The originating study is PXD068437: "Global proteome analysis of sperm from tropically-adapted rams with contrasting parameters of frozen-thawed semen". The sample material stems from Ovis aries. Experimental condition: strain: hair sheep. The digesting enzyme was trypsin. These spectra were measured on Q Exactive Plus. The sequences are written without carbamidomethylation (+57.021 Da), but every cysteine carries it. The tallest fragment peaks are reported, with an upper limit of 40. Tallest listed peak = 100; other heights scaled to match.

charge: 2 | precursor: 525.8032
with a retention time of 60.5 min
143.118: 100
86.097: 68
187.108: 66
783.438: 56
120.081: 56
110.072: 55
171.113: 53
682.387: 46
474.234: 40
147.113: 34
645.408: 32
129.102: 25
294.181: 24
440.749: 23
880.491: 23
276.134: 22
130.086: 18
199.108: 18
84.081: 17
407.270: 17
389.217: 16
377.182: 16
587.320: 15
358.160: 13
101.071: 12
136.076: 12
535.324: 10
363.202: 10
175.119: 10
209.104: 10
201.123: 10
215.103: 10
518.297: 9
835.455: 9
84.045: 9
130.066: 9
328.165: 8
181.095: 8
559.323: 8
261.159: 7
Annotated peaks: 84.05 immonium Q-NH3, 84.08 immonium K-NH3, 86.10 immonium L/I, 101.07 immonium Q, 120.08 immonium F, 129.10 y1-H2O, 130.09 y1-NH3, 143.12 a2, 147.11 y1, 171.11 b2, 181.10 int(PT-H2O), 199.11 int(PT), 261.16 int(LF), 276.13 int(FQ), 294.18 y2, 377.18 int(TFQ), 389.22 int(FQL), 440.75 y7^2, 474.23 int(PTFQ), 518.30 y4-NH3, 535.32 y4, 587.32 int(PTFQL), 682.39 y5, 783.44 y6, 880.49 y7
Assignment: AVPTFQLFK [99%]
Molecular formula: C52H79N11O12 | Precursor error: +0.8 ppm | Matched intensity: 72% | Precursor neutral mass: 1049.592 Da